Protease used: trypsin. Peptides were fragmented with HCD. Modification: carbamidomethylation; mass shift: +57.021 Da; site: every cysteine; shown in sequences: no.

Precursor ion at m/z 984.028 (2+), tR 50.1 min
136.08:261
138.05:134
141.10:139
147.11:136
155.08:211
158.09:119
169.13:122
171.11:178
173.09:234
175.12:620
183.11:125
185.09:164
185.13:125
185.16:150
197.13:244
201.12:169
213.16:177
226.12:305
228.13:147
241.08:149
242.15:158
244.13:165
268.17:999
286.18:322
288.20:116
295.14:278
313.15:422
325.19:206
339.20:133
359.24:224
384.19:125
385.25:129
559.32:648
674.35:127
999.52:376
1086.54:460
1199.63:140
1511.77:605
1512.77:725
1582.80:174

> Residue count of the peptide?
Residues: 19.

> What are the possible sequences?
ATIVAPSQISPVEDAEALR
Match probability: 99%
Runners-up: none

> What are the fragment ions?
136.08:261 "unassigned"
138.05:134 "unassigned"
141.10:139 "unassigned"
147.11:136 "unassigned"
155.08:211 "b2-H2O"
158.09:119 "y1-NH3"
169.13:122 "internal PV-CO"
171.11:178 "internal VA"
173.09:234 "b2"
175.12:620 "y1"
183.11:125 "internal IS-H2O"
185.09:164 "internal PS"
185.13:125 "internal AL"
185.16:150 "internal IV-CO"
197.13:244 "internal PV"
201.12:169 "internal IS"
213.16:177 "internal IV"
226.12:305 "unassigned"
228.13:147 "unassigned"
241.08:149 "unassigned"
242.15:158 "internal QI"
244.13:165 "unassigned"
268.17:999 "b3-H2O"
286.18:322 "b3"
288.20:116 "y2"
295.14:278 "internal PSQ-H2O"
313.15:422 "internal PSQ"
325.19:206 "unassigned"
339.20:133 "unassigned"
359.24:224 "y3"
384.19:125 "internal APSQ"
385.25:129 "b4"
559.32:648 "y5"
674.35:127 "y6"
999.52:376 "y9"
1086.54:460 "y10"
1199.63:140 "y11"
1511.77:605 "y14"
1512.77:725 "y14 13C"
1582.80:174 "y15"